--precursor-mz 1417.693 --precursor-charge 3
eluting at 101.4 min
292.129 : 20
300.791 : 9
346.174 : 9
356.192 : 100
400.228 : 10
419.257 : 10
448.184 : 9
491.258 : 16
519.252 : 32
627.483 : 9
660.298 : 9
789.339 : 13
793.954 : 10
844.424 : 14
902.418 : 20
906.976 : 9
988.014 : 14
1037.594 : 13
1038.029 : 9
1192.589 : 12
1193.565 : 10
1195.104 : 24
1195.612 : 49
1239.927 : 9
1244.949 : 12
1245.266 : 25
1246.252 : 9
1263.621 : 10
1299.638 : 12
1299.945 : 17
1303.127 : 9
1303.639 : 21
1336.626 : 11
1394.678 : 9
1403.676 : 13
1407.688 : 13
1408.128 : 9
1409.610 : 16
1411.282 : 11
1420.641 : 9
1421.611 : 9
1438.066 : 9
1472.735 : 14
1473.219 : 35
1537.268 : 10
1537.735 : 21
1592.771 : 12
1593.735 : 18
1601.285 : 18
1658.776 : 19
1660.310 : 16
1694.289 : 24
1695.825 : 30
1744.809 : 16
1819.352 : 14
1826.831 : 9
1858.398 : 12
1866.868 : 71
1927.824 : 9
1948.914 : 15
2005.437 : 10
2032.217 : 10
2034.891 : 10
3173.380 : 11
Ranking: {"VQQYPFTADQEIPETDWEVYLRETANAIVSQQTPQR": 0.90}
Modifications: none | Theoretical neutral mass: 4250.0556 Da | Backbone bonds with an ion: 10 of 35 | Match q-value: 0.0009 | Source protein: Replication factor C subunit 3 (RFC3, P40938) | Order not fixed by the main ion series: V1-Q3, P5-A8, I12-D16, W17-V19, Y20-V29, S30-T33, P34-R36
Annotation:
292.129 : 20 (?)
300.791 : 9 (?)
346.174 : 9 (int. PFT)
356.192 : 100 (b3)
400.228 : 10 (y3)
419.257 : 10 (?)
448.184 : 9 (?)
491.258 : 16 (a4)
519.252 : 32 (b4)
627.483 : 9 (?)
660.298 : 9 (int. PFTADQ)
789.339 : 13 (?)
793.954 : 10 (?)
844.424 : 14 (y7)
902.418 : 20 (?)
906.976 : 9 (?)
988.014 : 14 (y17++)
1037.594 : 13 (?)
1038.029 : 9 (?)
1192.589 : 12 (?)
1193.565 : 10 (?)
1195.104 : 24 (y20++)
1195.612 : 49 (y20++ iso1)
1239.927 : 9 (?)
1244.949 : 12 (?)
1245.266 : 25 (?)
1246.252 : 9 (?)
1263.621 : 10 (?)
1299.638 : 12 (?)
1299.945 : 17 (?)
1303.127 : 9 (?)
1303.639 : 21 (?)
1336.626 : 11 (?)
1394.678 : 9 (?)
1403.676 : 13 (?)
1407.688 : 13 (y24-NH3++)
1408.128 : 9 (?)
1409.610 : 16 (?)
1411.282 : 11 (?)
1420.641 : 9 (?)
1421.611 : 9 (?)
1438.066 : 9 (?)
1472.735 : 14 (y25++)
1473.219 : 35 (?)
1537.268 : 10 (y26++)
1537.735 : 21 (?)
1592.771 : 12 (y27-NH3++)
1593.735 : 18 (?)
1601.285 : 18 (y27++)
1658.776 : 19 (y28++)
1660.310 : 16 (?)
1694.289 : 24 (?)
1695.825 : 30 (?)
1744.809 : 16 (?)
1819.352 : 14 (?)
1826.831 : 9 (?)
1858.398 : 12 (y32-NH3++)
1866.868 : 71 (b32-H2O++)
1927.824 : 9 (?)
1948.914 : 15 (?)
2005.437 : 10 (?)
2032.217 : 10 (?)
2034.891 : 10 (?)
3173.380 : 11 (?)

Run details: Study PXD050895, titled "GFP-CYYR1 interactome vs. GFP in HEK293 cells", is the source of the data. Sample species: Homo sapiens. Proteins were proteolysed with trypsin. Instrument: Q Exactive HF-X, HCD.